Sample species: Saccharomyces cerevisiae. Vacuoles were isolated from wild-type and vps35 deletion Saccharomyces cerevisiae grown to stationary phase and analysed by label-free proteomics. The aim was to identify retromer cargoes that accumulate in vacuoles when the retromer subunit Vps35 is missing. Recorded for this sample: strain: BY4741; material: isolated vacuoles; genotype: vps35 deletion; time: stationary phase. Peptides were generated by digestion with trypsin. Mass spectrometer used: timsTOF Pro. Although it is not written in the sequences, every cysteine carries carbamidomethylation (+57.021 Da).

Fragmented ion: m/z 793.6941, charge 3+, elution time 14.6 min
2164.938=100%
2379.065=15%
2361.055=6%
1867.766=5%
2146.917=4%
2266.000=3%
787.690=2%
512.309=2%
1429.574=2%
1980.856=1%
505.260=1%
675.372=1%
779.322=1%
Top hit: LTPSIYFQHQDEEGNDVSGDK
Estimated confidence: good, 90%
Modifications: none
Molecular formula: C102H151N27O39
Mass error: -2.4 ppm
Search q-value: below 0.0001
Taxon: Saccharomyces cerevisiae
Measured neutral mass: 2378.060 Da
Order taken from the database: P3-S4, H9-D16, V17-K21
Explained peaks: 505.260 (y5) | 512.309 (b5) | 675.372 (b6) | 779.322 (y14++) | 787.690 (precursor-H2O+++) | 1429.574 (y13) | 1867.766 (y16) | 1980.856 (y17) | 2146.917 (y19-H2O) | 2164.938 (y19) | 2266.000 (y20) | 2379.065 (precursor)